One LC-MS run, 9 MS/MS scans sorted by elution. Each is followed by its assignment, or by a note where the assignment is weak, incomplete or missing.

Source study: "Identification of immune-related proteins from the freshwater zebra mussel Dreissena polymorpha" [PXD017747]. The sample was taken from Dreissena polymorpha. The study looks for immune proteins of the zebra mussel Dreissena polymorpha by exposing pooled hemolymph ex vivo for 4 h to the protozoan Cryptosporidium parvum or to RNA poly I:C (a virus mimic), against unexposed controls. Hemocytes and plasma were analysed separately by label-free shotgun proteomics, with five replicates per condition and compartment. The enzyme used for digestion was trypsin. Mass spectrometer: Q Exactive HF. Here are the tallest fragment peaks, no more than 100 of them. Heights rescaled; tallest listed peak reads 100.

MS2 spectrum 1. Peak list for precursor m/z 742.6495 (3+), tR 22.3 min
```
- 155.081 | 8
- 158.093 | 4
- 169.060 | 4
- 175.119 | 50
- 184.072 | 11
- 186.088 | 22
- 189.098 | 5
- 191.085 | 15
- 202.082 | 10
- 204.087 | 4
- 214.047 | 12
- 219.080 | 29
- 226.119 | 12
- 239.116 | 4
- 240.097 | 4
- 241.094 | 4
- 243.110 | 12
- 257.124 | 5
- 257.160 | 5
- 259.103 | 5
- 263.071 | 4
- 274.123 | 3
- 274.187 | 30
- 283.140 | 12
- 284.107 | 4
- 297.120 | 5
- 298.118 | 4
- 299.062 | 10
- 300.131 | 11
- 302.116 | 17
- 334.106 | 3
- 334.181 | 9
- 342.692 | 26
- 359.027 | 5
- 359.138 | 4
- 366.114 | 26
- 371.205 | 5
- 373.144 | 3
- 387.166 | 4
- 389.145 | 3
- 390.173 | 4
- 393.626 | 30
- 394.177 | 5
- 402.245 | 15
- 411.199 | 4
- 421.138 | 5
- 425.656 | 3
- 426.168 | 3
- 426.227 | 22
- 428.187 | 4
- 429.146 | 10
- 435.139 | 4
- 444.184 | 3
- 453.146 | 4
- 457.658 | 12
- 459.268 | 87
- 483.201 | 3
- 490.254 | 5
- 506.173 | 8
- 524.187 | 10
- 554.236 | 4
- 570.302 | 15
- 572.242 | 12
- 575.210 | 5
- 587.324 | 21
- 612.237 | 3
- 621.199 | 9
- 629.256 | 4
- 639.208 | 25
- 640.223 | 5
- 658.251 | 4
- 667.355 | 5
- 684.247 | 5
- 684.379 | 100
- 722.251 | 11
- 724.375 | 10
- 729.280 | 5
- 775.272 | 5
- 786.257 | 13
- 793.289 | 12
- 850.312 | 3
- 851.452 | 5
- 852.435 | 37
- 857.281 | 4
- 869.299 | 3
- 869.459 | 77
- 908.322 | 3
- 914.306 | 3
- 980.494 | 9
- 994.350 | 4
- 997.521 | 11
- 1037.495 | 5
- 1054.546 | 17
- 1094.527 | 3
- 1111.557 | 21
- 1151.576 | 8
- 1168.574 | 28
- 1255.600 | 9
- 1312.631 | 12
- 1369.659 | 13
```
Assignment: M(+31.99)AMSADM(+15.99)AGGSGGGQQGPQGQVR
ID confidence: leaning
Lower-ranked matches: MAM(+31.99)SADM(+15.99)AGGSGGGQQGPQGQVR [doubtful]
Protein match: Uncharacterized protein (DPMN_108715, A0A9D4K9F4)
Residues: 729-751
Taxon: Dreissena polymorpha
Peak identities under the best match:
155.081 internal GP
158.093 y1-NH3
175.119 y1
184.072 internal GGS-H2O
186.088 internal GQ
191.085 internal MS-CO
202.082 internal GGS
219.080 internal MS
226.119 internal PQ
243.110 internal GGQ
257.124 internal QQ
257.160 y2-NH3
259.103 internal GGSG
263.071 internal DM(+15.99)
274.187 y2
283.140 internal QGP
300.131 internal GGGQ
334.106 internal ADM(+15.99)
334.181 y6-NH3++
342.692 y6++
366.114 b3
371.205 y7++
402.245 y3
411.199 internal QQGP
421.138 internal SADM(+15.99)
435.139 b4-H2O
453.146 b4
459.268 y4
506.173 b5-H2O
524.187 b5
570.302 y5-NH3
587.324 y5
621.199 b6-H2O
639.208 b6
667.355 y6-NH3
684.379 y6
722.251 b7-CH4SO
724.375 y7-NH3
786.257 b7
793.289 b8-CH4SO
852.435 y8-NH3
857.281 b8
869.459 y8
914.306 b9
980.494 y9-NH3
997.521 y9
1037.495 y10-NH3
1054.546 y10
1094.527 y11-NH3
1111.557 y11
1168.574 y12
1255.600 y13
1312.631 y14
1369.659 y15

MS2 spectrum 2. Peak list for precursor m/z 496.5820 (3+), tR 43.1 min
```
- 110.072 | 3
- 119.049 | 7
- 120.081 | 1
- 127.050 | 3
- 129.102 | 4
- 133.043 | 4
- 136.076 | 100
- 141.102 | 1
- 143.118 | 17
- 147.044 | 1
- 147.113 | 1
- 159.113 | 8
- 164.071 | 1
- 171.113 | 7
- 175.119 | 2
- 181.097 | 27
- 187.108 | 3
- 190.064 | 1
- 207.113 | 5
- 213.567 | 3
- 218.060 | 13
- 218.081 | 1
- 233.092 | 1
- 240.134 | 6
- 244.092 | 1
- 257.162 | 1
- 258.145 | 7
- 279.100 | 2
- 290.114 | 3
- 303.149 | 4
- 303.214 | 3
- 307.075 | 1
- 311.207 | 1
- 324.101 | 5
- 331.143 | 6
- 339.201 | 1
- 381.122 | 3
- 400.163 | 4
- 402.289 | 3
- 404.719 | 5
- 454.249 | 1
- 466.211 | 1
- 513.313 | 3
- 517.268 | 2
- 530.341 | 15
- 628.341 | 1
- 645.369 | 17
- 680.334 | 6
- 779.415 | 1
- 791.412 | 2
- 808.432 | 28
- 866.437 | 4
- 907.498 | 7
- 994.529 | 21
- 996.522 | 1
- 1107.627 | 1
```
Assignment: no peptide assigned

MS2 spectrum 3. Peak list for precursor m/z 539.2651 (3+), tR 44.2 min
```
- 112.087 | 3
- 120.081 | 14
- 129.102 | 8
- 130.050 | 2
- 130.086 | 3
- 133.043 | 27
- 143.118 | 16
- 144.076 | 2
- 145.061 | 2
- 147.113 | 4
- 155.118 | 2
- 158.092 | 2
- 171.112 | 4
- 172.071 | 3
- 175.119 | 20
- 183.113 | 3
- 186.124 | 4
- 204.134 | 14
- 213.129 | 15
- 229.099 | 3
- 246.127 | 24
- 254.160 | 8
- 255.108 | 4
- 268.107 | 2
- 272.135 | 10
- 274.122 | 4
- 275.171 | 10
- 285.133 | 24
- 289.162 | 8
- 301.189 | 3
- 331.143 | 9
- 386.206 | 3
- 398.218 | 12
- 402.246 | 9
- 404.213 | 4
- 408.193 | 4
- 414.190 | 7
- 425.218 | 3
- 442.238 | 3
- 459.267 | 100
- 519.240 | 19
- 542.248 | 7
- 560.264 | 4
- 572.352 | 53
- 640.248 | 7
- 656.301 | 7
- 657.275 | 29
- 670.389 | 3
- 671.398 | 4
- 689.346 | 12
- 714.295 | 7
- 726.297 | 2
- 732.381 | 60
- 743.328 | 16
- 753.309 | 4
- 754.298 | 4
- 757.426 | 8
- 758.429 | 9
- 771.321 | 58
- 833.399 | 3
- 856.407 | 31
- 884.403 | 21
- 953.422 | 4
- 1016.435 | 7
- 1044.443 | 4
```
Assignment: RPC(+57.02)QN(+0.98)GGIC(+57.02)LGLNR
ID confidence: confident
Calculated mass: 1614.7719 Da
Precursor error: +1.0 ppm
Intensity explained: 72%
Backbone bonds with an ion: 12 of 13
Protein match: Sushi, von Willebrand factor type A, EGF and pentraxin domain-containing protein 1 (DPMN_082738, A0A9D3Y9T2)
Residues: 3566-3579
Taxon: Dreissena polymorpha
Residues whose order the peaks leave open: R1-P2
Peak identities:
112.087 imm. R-NH3
133.043 imm. C(cam)
143.118 internal GI-CO
158.092 y1-NH3
171.112 internal GI
175.119 y1
246.127 internal IC(+57.02)-CO
254.160 b2
272.135 y2-NH3
274.122 internal IC(+57.02)
289.162 y2
331.143 internal GIC(+57.02)
402.246 y3
414.190 b3
442.238 y4-NH3
459.267 y4
542.248 b4
572.352 y5
640.248 b5-NH3
657.275 b5
714.295 b6
732.381 y6
743.328 a7
753.309 b7-H2O
754.298 b7-NH3
771.321 b7
856.407 a8
884.403 b8
1016.435 a9
1044.443 b9

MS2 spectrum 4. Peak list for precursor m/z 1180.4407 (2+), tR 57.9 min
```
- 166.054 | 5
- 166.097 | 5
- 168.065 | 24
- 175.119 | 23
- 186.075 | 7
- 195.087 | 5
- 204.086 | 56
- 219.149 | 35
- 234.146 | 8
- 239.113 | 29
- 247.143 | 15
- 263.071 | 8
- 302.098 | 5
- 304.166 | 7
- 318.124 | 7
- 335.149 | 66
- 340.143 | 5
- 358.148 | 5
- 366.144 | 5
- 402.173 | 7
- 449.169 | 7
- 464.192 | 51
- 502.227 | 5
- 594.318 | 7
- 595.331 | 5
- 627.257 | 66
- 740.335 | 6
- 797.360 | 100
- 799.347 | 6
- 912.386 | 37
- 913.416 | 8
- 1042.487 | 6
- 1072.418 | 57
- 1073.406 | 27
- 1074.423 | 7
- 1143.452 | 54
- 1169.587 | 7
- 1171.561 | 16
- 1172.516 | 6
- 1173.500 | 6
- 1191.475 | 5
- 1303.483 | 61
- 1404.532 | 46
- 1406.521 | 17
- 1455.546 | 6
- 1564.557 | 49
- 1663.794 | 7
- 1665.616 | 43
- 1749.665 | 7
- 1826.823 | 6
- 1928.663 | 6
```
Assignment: no confident match

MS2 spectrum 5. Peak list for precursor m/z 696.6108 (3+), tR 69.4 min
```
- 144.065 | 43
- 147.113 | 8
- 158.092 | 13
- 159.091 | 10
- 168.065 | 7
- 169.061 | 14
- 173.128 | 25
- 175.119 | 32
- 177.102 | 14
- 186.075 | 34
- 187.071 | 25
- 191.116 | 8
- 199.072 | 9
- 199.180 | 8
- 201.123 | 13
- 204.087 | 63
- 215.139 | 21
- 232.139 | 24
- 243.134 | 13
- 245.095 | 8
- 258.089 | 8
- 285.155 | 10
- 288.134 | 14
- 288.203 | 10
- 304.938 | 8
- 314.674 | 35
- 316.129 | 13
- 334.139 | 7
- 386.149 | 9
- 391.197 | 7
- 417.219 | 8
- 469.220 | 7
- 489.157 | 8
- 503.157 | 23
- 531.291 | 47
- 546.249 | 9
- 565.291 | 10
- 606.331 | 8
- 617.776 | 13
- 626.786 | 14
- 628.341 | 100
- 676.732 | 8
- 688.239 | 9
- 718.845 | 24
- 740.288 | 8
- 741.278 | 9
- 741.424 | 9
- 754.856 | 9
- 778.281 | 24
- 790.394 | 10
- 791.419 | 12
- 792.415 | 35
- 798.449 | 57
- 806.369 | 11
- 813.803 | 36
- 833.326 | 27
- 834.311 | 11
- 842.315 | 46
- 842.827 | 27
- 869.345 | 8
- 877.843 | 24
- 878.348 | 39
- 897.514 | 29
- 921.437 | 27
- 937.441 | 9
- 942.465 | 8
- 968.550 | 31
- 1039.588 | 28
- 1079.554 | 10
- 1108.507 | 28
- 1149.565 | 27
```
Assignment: EGFAGFSC(+57.02)EIEQPC(+57.02)QYK + a calcium ion in place of two protons (+37.947 Da) (site open)
ID confidence: tentative
Peak identities:
147.113 y1
169.061 b2-H2O
187.071 b2
316.129 b3-H2O
334.139 b3
740.288 y11++
833.326 y13-H2O++
877.843 y14++
878.348 y14++ M+1

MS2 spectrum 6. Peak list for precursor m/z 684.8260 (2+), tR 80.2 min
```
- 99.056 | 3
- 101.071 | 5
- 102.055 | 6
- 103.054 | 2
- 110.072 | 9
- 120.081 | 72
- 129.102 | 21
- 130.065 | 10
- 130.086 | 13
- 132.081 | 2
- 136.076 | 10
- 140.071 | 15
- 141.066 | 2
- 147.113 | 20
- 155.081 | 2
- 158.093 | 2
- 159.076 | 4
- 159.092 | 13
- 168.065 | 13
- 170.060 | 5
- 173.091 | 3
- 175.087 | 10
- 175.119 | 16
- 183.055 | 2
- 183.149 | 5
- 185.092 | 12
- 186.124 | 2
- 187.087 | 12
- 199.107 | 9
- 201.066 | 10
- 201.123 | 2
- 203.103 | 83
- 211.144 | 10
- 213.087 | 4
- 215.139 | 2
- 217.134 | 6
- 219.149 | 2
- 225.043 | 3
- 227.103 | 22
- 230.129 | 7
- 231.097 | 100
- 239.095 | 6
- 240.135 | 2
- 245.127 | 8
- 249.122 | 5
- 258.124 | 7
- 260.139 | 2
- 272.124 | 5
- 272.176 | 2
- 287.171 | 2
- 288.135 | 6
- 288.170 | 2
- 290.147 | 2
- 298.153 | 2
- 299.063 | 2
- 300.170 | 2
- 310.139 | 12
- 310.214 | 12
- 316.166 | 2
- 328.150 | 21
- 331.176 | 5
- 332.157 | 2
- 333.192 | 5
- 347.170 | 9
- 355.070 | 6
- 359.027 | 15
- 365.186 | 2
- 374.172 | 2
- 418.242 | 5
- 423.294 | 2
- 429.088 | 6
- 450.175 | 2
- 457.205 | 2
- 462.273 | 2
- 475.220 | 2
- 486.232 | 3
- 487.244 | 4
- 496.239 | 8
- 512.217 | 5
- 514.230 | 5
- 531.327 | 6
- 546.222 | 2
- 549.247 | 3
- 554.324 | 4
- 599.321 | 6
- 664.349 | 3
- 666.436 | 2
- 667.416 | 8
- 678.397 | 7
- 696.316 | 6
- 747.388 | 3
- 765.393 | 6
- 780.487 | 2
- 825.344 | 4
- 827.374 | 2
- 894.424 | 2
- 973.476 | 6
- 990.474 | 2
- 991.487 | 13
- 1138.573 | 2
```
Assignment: TEFPETW(+31.99)LWK
ID confidence: leaning
Lower-ranked matches: TEFPETWLW(+31.99)K [doubtful]
Protein match: Uncharacterized protein (DPMN_108715, A0A9D4K9F4)
Residues: 752-761
Taxon: Dreissena polymorpha
Peak identities under the best match:
102.055 imm. E
120.081 imm. F
129.102 y1-H2O
130.086 y1-NH3
147.113 y1
159.092 imm. W
199.107 internal PE-CO
203.103 a2
213.087 b2-H2O
217.134 internal FP-CO
227.103 internal PE
231.097 b2
245.127 internal FP
272.176 internal LW-CO
300.170 internal LW
310.139 internal PET-H2O
316.166 y2-NH3
328.150 internal PET
333.192 y2
374.172 internal EFP
457.205 b4-H2O
475.220 b4
487.244 y7-H2O++
546.222 internal PETW(+31.99)
664.349 y4
747.388 y5-H2O
765.393 y5
973.476 y7-H2O
991.487 y7

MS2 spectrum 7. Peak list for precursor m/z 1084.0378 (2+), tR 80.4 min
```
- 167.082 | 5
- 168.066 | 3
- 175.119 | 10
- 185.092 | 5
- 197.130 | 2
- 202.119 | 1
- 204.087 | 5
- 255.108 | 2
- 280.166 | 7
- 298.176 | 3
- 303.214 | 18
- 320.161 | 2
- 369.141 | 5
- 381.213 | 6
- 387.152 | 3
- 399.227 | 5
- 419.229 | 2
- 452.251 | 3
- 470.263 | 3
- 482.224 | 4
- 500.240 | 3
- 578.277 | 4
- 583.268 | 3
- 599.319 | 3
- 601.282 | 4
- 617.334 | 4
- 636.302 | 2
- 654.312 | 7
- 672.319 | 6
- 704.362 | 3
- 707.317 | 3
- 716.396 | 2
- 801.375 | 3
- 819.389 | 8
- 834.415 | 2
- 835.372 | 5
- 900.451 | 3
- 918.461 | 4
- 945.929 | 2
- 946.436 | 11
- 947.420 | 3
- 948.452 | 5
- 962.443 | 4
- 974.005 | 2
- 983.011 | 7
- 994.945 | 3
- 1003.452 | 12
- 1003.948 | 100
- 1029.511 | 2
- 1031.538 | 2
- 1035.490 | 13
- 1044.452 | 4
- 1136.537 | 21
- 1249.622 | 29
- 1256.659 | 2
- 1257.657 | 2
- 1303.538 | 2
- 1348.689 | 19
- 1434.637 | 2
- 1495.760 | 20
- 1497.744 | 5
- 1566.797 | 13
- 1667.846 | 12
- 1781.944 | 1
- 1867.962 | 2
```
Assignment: SDPSLTAFVLTSLQEC(+71.04)TQR
ID confidence: leaning
Peak identities:
167.082 internal PS-H2O
175.119 y1
185.092 internal PS
280.166 internal PSL-H2O
298.176 internal PSL
320.161 internal TAF
369.141 b4-H2O
387.152 b4
399.227 internal PSLT
419.229 internal TAFV
470.263 internal PSLTA
482.224 b5-H2O
500.240 b5
578.277 y4
583.268 b6-H2O
601.282 b6
617.334 internal PSLTAF
654.312 b7-H2O
672.319 b7
707.317 y5
801.375 b8-H2O
819.389 b8
835.372 y6
900.451 b9-H2O
918.461 b9
948.452 y7
974.005 y17-H2O++
983.011 y17++
1031.538 b10
1035.490 y8
1136.537 y9
1249.622 y10
1348.689 y11
1495.760 y12
1566.797 y13
1667.846 y14
1867.962 y16

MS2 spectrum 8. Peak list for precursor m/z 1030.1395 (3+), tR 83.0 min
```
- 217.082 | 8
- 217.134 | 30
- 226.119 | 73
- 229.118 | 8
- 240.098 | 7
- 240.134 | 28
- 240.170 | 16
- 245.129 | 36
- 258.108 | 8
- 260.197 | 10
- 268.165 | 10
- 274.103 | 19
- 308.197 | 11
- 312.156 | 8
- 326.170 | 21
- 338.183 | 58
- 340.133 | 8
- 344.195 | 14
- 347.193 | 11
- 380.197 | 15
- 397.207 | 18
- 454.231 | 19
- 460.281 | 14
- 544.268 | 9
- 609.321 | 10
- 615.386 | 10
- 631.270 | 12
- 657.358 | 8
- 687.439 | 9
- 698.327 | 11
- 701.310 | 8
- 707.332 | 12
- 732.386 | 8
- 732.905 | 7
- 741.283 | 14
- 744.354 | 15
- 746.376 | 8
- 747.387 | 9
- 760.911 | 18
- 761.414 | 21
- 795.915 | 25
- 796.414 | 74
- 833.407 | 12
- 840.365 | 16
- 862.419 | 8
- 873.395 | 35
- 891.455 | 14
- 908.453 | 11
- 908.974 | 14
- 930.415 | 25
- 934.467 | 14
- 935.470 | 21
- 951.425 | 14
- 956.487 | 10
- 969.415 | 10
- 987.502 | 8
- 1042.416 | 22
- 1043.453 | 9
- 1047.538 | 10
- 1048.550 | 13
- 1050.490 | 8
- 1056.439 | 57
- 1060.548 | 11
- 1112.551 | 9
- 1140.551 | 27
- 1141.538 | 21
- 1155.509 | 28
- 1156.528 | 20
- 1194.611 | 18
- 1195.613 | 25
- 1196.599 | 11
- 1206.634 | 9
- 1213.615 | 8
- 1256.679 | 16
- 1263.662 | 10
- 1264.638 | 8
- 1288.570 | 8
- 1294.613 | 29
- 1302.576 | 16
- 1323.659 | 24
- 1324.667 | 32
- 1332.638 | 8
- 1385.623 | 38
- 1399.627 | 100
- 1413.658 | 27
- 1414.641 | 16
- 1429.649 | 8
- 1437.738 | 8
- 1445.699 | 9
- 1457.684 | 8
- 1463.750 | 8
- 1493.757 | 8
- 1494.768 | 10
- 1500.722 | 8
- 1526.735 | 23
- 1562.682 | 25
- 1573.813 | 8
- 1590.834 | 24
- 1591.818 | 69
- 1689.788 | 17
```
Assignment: no peptide assigned

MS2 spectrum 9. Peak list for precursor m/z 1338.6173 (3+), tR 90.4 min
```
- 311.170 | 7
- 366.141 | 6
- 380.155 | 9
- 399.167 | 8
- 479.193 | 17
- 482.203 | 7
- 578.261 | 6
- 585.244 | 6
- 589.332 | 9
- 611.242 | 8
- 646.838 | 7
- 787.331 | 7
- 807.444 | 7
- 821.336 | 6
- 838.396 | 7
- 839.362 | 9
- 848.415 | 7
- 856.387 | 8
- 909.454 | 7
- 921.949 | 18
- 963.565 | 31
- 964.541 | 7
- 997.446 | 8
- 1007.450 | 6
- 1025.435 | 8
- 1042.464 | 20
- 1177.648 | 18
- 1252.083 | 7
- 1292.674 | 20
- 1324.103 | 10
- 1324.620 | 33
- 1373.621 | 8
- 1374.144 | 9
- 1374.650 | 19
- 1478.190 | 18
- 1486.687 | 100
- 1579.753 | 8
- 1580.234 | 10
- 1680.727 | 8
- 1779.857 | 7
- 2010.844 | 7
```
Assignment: NLT(-18.01)EDGPFWPEVGSGIC(+57.02)C(+57.02)GIFGSSGDDVDRLGFAMLR
ID confidence: doubtful
Lower-ranked matches: NLTED(-18.01)GPFWPEVGSGIC(+57.02)C(+57.02)GIFGSSGDDVDRLGFAMLR [doubtful]
Peak identities under the best match:
311.170 b3
589.332 y10++
646.838 y11++
807.444 y7
839.362 b8-NH3
848.415 y16++
856.387 b8
921.949 y17++
963.565 y8
1025.435 b9-NH3
1042.464 b9
1177.648 y10
1252.083 y23++
1292.674 y11
1324.103 y25++
1373.621 y26++
1478.190 y28-NH3++
1486.687 y28++
1579.753 y29++
1680.727 b32-NH3++